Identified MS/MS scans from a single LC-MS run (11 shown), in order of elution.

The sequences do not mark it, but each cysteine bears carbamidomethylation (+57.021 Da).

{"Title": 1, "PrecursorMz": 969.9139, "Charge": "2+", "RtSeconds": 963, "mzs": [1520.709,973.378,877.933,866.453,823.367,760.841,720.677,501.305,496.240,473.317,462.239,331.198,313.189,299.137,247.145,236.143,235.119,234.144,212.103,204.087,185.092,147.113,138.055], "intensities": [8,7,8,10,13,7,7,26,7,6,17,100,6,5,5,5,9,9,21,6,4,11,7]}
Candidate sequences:
1. ESSDPNSCNSTGQLMPSK [0.90]
Theoretical neutral mass: 1937.8095 Da; Explained intensity: 62%; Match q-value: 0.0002; Residues the ladder does not order: E1-D4, P5-L14
Annotation:
147.113	y1+
185.092	int(PS)
212.103	int(PN)
234.144	y2+
299.137	int(PNS)
313.189	y3-H2O+
331.198	y3+
462.239	y4+
760.841	y14++
1520.709	y14+

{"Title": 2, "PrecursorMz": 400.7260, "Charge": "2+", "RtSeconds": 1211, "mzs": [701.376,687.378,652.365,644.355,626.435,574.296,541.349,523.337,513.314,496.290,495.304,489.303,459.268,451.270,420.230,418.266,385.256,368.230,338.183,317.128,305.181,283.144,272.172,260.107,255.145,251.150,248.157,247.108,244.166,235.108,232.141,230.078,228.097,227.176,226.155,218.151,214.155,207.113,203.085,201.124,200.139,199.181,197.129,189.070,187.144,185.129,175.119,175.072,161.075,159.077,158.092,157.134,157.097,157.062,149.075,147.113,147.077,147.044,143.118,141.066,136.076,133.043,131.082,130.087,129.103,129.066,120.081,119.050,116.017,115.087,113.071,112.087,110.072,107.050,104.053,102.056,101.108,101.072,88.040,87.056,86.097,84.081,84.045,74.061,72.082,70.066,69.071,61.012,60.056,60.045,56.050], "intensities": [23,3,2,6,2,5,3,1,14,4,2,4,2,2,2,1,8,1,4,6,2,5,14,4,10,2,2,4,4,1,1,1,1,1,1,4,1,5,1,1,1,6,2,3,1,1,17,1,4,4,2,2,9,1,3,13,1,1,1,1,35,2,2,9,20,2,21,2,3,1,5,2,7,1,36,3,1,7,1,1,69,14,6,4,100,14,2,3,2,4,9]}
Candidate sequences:
1. VGMQIPR [0.99]
Theoretical neutral mass: 799.4374 Da; Explained intensity: 61%; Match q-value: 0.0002; Residues the ladder does not order: none
Annotation:
70.066	P immonium
72.082	V immonium
84.045	Q-NH3 immonium
86.097	L/I immonium
101.072	Q immonium
104.053	M immonium
112.087	R-NH3 immonium
129.103	a2+
157.097	b2+
158.092	y1-NH3+
161.075	int(GM-CO)
175.119	y1+
189.070	int(GM)
255.145	y2-NH3+
260.107	int(MQ)
272.172	y2+
317.128	int(GMQ)
368.230	y3-NH3+
385.256	y3+
495.304	y4-H2O+
496.290	y4-NH3+
513.314	y4+
644.355	y5+
701.376	y6+

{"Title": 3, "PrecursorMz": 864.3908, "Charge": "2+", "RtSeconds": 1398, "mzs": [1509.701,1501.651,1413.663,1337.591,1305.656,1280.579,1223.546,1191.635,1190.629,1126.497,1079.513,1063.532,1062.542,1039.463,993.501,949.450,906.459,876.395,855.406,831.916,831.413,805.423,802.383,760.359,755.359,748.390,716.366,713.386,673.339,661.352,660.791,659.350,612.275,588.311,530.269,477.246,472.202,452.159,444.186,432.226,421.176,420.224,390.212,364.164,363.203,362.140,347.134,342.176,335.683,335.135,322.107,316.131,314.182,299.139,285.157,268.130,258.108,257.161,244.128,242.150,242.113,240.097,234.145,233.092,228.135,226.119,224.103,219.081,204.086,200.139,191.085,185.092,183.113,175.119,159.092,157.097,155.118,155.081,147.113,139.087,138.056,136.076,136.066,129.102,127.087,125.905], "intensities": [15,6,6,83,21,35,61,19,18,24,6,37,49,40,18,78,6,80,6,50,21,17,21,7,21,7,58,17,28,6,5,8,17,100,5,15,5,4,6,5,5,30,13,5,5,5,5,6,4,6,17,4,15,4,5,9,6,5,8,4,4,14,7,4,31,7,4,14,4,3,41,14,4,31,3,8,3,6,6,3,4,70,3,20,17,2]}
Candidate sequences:
1. M[Oxidation]APSTCASTGSLQWSK [0.90]
Theoretical neutral mass: 1726.7655 Da; Explained intensity: 14%; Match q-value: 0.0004; Residues the ladder does not order: M1-A2, S4-A7, S11-Q13
Annotation:
129.102	y1-H2O+
147.113	y1+
155.081	b2-CH4SO+
159.092	W immonium
191.085	a2+
219.081	b2+
234.145	y2+
316.131	b3+
420.224	y3+
530.269	y4-H2O+
748.390	y6+
755.359	y14++
805.423	y7+
906.459	y8+
993.501	y9+
1509.701	y14+

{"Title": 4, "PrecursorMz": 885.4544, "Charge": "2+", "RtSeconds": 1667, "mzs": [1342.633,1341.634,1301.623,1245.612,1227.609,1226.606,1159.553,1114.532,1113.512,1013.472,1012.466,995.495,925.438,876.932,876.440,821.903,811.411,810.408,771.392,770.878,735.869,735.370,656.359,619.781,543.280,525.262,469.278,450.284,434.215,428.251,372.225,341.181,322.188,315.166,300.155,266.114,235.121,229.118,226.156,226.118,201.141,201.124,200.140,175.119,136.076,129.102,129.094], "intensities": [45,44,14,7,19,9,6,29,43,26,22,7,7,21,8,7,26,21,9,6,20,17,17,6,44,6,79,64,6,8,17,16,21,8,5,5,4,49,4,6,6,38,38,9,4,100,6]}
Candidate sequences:
1. KPWLSYPHYEPPQK [0.90]
Theoretical neutral mass: 1768.8937 Da; Explained intensity: 23%; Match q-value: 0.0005; Residues the ladder does not order: K1-P2, W3-Y6, P7-E10, P12-K14
Annotation:
129.102	y1-H2O+
136.076	Y immonium
226.156	b2+
372.225	y3+
469.278	y4+
995.495	y8+
1301.623	b10+

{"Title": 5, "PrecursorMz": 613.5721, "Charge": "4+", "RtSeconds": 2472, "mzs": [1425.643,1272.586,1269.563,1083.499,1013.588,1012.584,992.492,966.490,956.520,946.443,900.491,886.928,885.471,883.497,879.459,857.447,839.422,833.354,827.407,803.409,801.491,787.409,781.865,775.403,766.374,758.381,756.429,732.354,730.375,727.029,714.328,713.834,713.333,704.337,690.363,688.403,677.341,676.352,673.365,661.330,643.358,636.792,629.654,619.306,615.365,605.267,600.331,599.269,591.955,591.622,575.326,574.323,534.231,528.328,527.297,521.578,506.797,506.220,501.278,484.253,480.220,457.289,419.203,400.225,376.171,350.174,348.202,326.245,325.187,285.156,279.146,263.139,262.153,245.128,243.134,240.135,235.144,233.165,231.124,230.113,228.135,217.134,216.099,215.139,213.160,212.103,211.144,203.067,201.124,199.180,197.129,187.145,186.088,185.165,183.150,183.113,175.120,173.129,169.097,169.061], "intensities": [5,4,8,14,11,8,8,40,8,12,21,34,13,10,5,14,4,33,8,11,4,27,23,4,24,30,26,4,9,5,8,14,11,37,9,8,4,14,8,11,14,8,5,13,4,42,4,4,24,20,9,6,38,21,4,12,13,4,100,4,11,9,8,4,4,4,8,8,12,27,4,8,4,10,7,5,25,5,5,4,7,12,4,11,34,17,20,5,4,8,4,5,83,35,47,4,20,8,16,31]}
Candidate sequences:
1. GQVLAPLPIHGVADHLGCDPQTR [0.99]
Theoretical neutral mass: 2450.2489 Da; Explained intensity: 34%; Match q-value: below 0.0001; Residues the ladder does not order: G1-Q2, L4-L7, P8-I9, G11-V12, A13-D14, G17-D19, P20-T22
Annotation:
169.061	b2-NH3+
175.120	y1+
186.088	b2+
228.135	int(GVA)
285.156	b3+
348.202	int(PIH)
484.253	y4-NH3+
501.278	y4+
521.578	y14+++
591.622	y16+++
591.955	y16+++ 13C
615.365	int(PLPIHG)
713.333	y13++
713.834	y13++ 13C
781.865	y14++
833.354	y7+
886.928	y16++
946.443	y8+
1083.499	y9+
1269.563	y11+
1425.643	y13+

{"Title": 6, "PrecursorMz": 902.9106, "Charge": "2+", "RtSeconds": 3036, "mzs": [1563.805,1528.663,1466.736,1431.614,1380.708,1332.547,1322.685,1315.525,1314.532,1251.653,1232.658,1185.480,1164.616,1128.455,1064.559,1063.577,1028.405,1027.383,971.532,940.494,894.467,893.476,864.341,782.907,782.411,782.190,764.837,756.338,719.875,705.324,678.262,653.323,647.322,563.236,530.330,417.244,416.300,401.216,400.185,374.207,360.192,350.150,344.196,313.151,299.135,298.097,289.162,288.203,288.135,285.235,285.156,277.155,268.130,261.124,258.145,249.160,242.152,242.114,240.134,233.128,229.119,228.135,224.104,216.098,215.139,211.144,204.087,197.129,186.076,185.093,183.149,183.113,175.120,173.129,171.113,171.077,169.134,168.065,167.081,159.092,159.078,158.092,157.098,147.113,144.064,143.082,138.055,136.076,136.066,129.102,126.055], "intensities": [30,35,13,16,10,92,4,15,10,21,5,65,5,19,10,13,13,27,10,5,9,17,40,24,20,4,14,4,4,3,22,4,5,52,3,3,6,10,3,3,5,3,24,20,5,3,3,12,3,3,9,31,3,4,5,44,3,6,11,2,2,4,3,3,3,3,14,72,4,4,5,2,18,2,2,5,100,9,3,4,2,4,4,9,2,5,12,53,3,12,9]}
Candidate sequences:
1. IYPVFGTYWDNCNR [0.99]
Theoretical neutral mass: 1803.8039 Da; Explained intensity: 61%; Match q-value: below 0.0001; Residues the ladder does not order: I1-Y2, T7-Y8, N11-C12
Annotation:
136.076	Y immonium
158.092	y1-NH3+
159.078	int(GT)
159.092	W immonium
169.134	int(PV-CO)
175.120	y1+
197.129	int(PV)
233.128	int(YP-CO)
249.160	a2+
261.124	int(YP)
277.155	b2+
289.162	y2+
344.196	int(PVF)
350.150	int(YW)
360.192	int(YPV)
374.207	b3+
401.216	int(PVFG)
563.236	y4+
678.262	y5+
764.837	y12++
864.341	y6+
1128.455	y8+
1185.480	y9+
1314.532	y10-H2O+
1315.525	y10-NH3+
1332.547	y10+
1431.614	y11+
1528.663	y12+

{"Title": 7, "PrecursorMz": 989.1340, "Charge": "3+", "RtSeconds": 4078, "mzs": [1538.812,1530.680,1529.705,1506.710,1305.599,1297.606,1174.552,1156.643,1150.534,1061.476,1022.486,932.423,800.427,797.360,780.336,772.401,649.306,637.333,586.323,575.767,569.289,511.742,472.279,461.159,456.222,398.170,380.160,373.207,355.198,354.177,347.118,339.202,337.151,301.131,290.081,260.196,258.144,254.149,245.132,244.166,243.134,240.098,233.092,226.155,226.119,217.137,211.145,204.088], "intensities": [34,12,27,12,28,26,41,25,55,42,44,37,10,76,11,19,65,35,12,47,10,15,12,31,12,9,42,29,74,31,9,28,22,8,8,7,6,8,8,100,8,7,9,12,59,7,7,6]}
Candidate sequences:
1. LPQPSNCPQQFYSIMLECWNVEPK [0.90]
2. PLQPSNCPQQFYSIMLECWNVEPK [0.05]
The peaks leave doubt about the order of one residue pair.
Theoretical neutral mass: 2964.3609 Da; Explained intensity: 77%; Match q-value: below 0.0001; Residues the ladder does not order: L1-P2, P4-N6, P8-Q9, Y12-I14, P23-K24
Annotation for the first candidate:
211.145	b2+
217.137	int(IM-CO)
226.119	int(PQ)
226.155	y2-H2O+
243.134	int(LE)
244.166	y2+
245.132	int(IM)
290.081	int(EC)
301.131	int(WN)
339.202	b3+
347.118	int(CW)
354.177	int(PQQ)
355.198	y3-H2O+
373.207	y3+
380.160	int(FYS-H2O)
398.170	int(FYS)
461.159	int(CWN)
472.279	y4+
569.289	y5-NH3+
586.323	y5+
637.333	b6+
772.401	y6+
780.336	b7-NH3+
797.360	b7+
932.423	y7+
1022.486	b9+
1061.476	y8+
1150.534	b10+
1174.552	y9+
1297.606	b11+
1305.599	y10+
1529.705	b13-H2O+
1530.680	b13-NH3+

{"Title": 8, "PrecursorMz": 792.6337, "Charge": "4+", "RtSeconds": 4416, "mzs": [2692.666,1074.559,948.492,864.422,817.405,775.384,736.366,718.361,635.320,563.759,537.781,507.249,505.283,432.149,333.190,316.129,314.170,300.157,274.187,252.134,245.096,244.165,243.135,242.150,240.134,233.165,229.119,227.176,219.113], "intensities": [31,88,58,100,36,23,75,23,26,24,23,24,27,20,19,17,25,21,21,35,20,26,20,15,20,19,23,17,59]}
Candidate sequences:
1. AFADALEVIPM[Oxidation]ALSENSGM[Oxidation]NPIQTMTEVR [0.90]
Theoretical neutral mass: 3166.4985 Da; Explained intensity: 62%; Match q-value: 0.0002; Residues the ladder does not order: A1-F2, A3-V8, I9-N20, P21-I22, M25-E27, V28-R29
Annotation:
219.113	b2+
229.119	int(EV)
242.150	int(IQ)
243.135	int(LE)
245.096	int(PM[Oxidation])
274.187	y2+
300.157	int(DAL)
314.170	int(ALE)
537.781	y9++
635.320	y5+
718.361	y6-H2O+
736.366	y6+
817.405	b8+
864.422	y7+
1074.559	y9+

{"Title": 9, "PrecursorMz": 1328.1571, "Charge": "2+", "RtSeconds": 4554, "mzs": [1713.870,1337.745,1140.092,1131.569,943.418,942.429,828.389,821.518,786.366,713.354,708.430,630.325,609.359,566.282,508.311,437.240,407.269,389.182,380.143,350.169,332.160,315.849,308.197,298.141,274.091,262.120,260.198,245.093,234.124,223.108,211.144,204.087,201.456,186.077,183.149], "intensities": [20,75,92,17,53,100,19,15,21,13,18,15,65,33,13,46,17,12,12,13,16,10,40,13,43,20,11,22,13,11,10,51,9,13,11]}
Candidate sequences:
1. NFDPPIEEFNDPYQQLVTTFIK [0.90]
Theoretical neutral mass: 2654.2904 Da; Explained intensity: 70%; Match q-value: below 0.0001; Residues the ladder does not order: N1-F2, P4-E8, F9-D11, P12-Q15, I21-K22
Annotation:
183.149	int(PI-CO)
211.144	int(PI)
234.124	a2+
245.093	b2-NH3+
260.198	y2+
262.120	b2+
308.197	int(PPI)
389.182	int(PYQ)
407.269	y3+
437.240	int(PPIE)
508.311	y4+
566.282	int(PPIEE)
609.359	y5+
630.325	int(PYQQL)
708.430	y6+
713.354	int(PPIEEF)
821.518	y7+
942.429	b8+
1131.569	y19-NH3++
1140.092	y19++
1337.745	y11+
1713.870	y14+

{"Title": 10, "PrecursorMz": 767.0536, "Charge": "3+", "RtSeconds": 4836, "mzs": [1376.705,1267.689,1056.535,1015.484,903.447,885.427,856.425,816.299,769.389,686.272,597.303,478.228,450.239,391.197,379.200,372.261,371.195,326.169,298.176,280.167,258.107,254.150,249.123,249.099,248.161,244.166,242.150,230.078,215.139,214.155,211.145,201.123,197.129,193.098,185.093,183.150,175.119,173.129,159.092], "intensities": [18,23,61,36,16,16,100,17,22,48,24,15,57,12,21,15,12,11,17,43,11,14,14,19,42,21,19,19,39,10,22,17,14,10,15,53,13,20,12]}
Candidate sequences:
1. NDNDNIFLSPLSISTAFAMTK [0.90]
Theoretical neutral mass: 2298.1202 Da; Explained intensity: 61%; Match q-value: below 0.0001; Residues the ladder does not order: N1-D2, N3-I6, F7-L11, S12-I13, T15-A16, T20-K21
Annotation:
173.129	int(LS-CO)
183.150	int(PL-CO)
185.093	int(SP)
201.123	int(LS)
211.145	int(PL)
230.078	b2+
248.161	y2+
280.167	int(LSP-H2O)
298.176	int(LSP)
379.200	y3+
391.197	int(TAFA)
450.239	y4+
597.303	y5+
686.272	b6+
769.389	y7+
856.425	y8+
1056.535	y10+

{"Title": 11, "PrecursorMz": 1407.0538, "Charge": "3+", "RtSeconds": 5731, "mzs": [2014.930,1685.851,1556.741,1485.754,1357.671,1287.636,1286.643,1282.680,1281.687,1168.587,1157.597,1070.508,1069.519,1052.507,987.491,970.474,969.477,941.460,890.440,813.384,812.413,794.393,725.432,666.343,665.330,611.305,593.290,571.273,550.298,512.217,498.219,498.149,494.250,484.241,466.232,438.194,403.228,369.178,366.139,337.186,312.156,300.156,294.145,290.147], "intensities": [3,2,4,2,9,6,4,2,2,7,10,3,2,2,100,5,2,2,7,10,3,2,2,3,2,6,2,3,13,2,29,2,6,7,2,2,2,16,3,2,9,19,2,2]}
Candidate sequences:
1. [Gln->pyro-Glu]-QSLGELPGTVESLQEQVLSLLSQDQAQAEGLPPQDFLDR [0.90]
Theoretical neutral mass: 4218.0968 Da; Explained intensity: 82%; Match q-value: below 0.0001; Residues the ladder does not order: Q1-L3, P7-L21, S22-A26, G30-L31, P33-Q34, D38-R39
Annotation:
290.147	y2+
294.145	b3-H2O+
300.156	int(LGE)
312.156	b3+
369.178	b4+
403.228	y3+
484.241	int(PGTVE)
494.250	y8++
498.219	b5+
550.298	y4+
571.273	int(PGTVES)
593.290	b6-H2O+
611.305	b6+
665.330	y5+
890.440	y7+
969.477	y8-H2O+
970.474	y8-NH3+
987.491	y8+
1157.597	y10+
1286.643	y11+
1287.636	y11+ 13C
1357.671	y12+
1485.754	y13+
2014.930	y18+

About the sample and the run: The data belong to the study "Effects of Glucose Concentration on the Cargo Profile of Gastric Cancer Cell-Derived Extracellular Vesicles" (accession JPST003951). Taxon: Mus musculus. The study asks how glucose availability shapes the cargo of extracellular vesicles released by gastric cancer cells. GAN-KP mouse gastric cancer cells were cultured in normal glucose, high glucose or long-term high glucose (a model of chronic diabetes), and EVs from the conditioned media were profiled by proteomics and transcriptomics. Sample conditions: strain: GAN-KP gastric cancer cells; material: extracellular vesicles from conditioned medium. Peptides were generated by digestion with trypsin. Acquired on Q Exactive.